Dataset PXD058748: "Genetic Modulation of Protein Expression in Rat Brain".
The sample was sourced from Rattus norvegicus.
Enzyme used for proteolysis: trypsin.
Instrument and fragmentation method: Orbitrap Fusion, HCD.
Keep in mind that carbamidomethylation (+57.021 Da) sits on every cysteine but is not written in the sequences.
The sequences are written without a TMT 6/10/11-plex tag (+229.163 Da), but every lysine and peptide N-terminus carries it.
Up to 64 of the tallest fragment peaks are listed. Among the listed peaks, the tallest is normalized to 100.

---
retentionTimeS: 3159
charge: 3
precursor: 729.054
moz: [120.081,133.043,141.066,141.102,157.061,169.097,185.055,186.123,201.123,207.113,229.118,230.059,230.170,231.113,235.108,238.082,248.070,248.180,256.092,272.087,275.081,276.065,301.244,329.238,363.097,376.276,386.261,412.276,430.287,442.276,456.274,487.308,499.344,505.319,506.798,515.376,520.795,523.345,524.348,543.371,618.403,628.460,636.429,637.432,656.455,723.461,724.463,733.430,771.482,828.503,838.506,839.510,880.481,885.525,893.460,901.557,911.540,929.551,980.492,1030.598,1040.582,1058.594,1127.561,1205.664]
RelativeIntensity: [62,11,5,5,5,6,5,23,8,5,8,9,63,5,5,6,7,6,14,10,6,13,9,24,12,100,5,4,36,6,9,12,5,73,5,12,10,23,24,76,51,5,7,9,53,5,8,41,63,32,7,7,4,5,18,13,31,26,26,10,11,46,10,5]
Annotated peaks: 376.276 y1 +K, 505.319 y2 +E, 618.403 y3 +L, 733.430 y4 +D, 893.460 y5 +C, 980.492 y6 +S, 1127.561 y7 +F, 329.238 b1 +V, 430.287 b2 +T, 543.371 b3 +L, 656.455 b4 +L, 771.482 b5 +D, 828.503 b6 +G, 929.551 b7 +T, 1058.594 b8 +E, 1205.664 b9 +F, 487.308 y2-H2O, 412.276 b2-H2O, 911.540 b7-H2O, 1040.582 b8-H2O, 301.244 a1, 515.376 a3, 628.460 a4, 901.557 a7, 1030.598 a8, 201.123 internal-LD-CO, 207.113 internal-FS-CO, 229.118 internal-LD, 230.059 internal-SC-H2O, 235.108 internal-FS, 248.070 internal-SC, 276.065 internal-CD, 363.097 internal-SCD, 120.081 immonium F, 133.043 immonium C(cam), 230.170 cleaved tag
Rank 1: VTLLDGTEFSCDLEK (prob. 0.99)
Modified residues: only the fixed ones; Formula: C90[13C]8H159N19[15N]2O32S; Theoretical neutral mass: 2184.1390 Da; Backbone bonds with an ion: 14 of 14; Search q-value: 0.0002; Organism: Rattus norvegicus; Residues whose order the peaks leave open: none